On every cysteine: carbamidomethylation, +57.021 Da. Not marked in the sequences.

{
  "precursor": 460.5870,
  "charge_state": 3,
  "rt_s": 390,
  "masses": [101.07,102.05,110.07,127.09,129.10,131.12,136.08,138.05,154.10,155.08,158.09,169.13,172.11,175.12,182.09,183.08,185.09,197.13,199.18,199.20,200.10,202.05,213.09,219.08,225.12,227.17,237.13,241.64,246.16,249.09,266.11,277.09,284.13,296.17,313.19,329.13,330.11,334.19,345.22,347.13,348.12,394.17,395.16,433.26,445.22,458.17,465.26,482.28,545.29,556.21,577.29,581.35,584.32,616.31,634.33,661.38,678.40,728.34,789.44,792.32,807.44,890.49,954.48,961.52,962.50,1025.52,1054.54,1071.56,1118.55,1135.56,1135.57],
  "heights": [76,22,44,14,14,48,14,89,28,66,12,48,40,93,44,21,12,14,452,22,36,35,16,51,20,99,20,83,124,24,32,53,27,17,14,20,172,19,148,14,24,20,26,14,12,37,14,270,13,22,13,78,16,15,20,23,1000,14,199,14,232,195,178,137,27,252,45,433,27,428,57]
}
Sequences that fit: {"LLQAM[+15.9949]EPVHVAR": "99%"}
Mods: oxidation on M5 | Molecular formula: C60H102N18O17S | Explained intensity: 72% | Observed mass: 1378.739 Da
Assignments:
mz,ion
678.40,y6
199.18,a2
482.28,y4
1025.52,y9
807.44,y7
789.44,y7-H2O
890.49,y8-CH4SO
954.48,y8
330.11,int. AM[+15.9949]E-H2O
345.22,y3
961.52,y9-CH4SO
246.16,y2
227.17,b2
175.12,y1
241.64,y4++
581.35,y5
101.07,immonium Q
1135.57,y10-H2O
277.09,int. M[+15.9949]E
219.08,int. AM[+15.9949]
169.13,int. PV-CO
110.07,immonium H
172.11,int. QA-CO
200.10,int. QA
348.12,int. AM[+15.9949]E
249.09,int. M[+15.9949]E-CO
661.38,y6-NH3
102.05,immonium E
237.13,int. VH
334.19,int. PVH
433.26,int. PVHV
197.13,int. PV
347.13,int. QAM[+15.9949]
465.26,y4-NH3
313.19,int. LQA
577.29,y10++
545.29,y10-CH4SO++
158.09,y1-NH3

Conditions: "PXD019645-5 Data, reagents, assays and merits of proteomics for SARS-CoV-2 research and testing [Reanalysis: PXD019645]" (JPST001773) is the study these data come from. The proteins underwent trypsin digestion. What were the spectra measured on? Orbitrap Fusion Lumos.